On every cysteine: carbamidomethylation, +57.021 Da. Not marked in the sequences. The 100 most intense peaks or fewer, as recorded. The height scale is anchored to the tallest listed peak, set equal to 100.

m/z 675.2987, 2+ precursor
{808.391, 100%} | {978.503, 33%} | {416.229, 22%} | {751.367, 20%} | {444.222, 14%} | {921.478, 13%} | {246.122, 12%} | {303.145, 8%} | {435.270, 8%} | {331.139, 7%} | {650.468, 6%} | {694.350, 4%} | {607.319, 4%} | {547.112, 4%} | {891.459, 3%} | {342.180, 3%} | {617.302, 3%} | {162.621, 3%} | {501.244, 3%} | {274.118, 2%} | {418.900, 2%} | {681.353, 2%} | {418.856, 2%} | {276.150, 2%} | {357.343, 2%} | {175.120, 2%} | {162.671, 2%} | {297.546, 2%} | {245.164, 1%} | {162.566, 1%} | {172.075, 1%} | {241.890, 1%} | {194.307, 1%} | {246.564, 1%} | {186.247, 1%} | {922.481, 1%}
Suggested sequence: GS[Phospho]FGLGGSGDFLR
Confidence in the match: near certain
Modified residues: phosphorylation on S2 | Calculated mass: 1348.5813 Da | Precursor error: +1.2 ppm | Backbone bonds with an ion: 8 of 12 | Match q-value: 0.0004 | Neutral mass: 1348.583 Da | Residues the ladder does not order: G1-F3, G9-D10, F11-L12
Assigned peaks:
y1	175.120
b3-H3PO4	274.118
b4-H3PO4	331.139
y3	435.270
b5-H3PO4	444.222
b6-H3PO4	501.244
y5	607.319
y6	694.350
y7	751.367
y8	808.391
y9	921.478
y9 13C	922.481
y10	978.503

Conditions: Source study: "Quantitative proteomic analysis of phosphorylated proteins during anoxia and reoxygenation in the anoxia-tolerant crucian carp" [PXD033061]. Sample source (organism): Carassius carassius. Conditions of this sample: material: brain; extract: phosphopeptides (TiO2 enrichment). Digested with trypsin. MS instrument: Q Exactive.